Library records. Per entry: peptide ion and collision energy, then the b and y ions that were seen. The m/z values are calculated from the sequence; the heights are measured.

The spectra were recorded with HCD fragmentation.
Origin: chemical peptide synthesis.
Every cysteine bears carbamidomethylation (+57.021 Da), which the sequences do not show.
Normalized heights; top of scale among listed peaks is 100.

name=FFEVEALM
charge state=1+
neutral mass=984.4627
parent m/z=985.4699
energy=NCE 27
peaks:
> 150.058 , 7 (y1)
> 263.142 , 12 (y2)
> 295.144 , 47 (b2)
> 334.180 , 5 (y3)
> 424.187 , 100 (b3)
> 523.255 , 30 (b4)
> 562.291 , 6 (y5)
> 652.298 , 22 (b5)
> 723.335 , 74 (b6)
> 836.419 , 18 (b7)

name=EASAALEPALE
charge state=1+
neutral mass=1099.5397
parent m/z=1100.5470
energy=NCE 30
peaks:
> 148.060 , 4 (y1)
> 201.087 , 5 (b2)
> 261.145 , 24 (y2)
> 288.119 , 4 (b3)
> 332.182 , 8 (y3)
> 359.156 , 7 (b4)
> 429.234 , 100 (y4)
> 430.193 , 28 (b5)
> 543.277 , 15 (b6)
> 558.277 , 6 (y5)
> 672.320 , 12 (b7)
> 840.410 , 4 (b9)

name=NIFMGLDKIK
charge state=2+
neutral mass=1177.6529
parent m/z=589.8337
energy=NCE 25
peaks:
> 147.113 , 11 (y1)
> 228.134 , 65 (b2)
> 260.197 , 3 (y2)
> 375.203 , 34 (b3)
> 388.292 , 8 (y3)
> 476.270 , 39 (y8++)
> 503.319 , 4 (y4)
> 506.243 , 4 (b4)
> 532.812 , 10 (y9++)
> 563.265 , 2 (b5)
> 616.403 , 3 (y5)
> 673.424 , 34 (y6)
> 676.349 , 2 (b6)
> 791.376 , 2 (b7)
> 804.465 , 35 (y7)
> 919.471 , 2 (b8)
> 951.533 , 100 (y8)
> 1032.555 , 7 (b9)

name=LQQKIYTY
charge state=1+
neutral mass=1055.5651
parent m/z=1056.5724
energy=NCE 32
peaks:
> 242.150 , 52 (b2)
> 283.129 , 2 (y2)
> 370.208 , 44 (b3)
> 446.192 , 2 (y3)
> 498.303 , 33 (b4)
> 611.388 , 100 (b5)
> 687.371 , 16 (y5)
> 774.451 , 33 (b6)
> 815.430 , 6 (y6)
> 875.499 , 11 (b7)
> 943.488 , 2 (y7)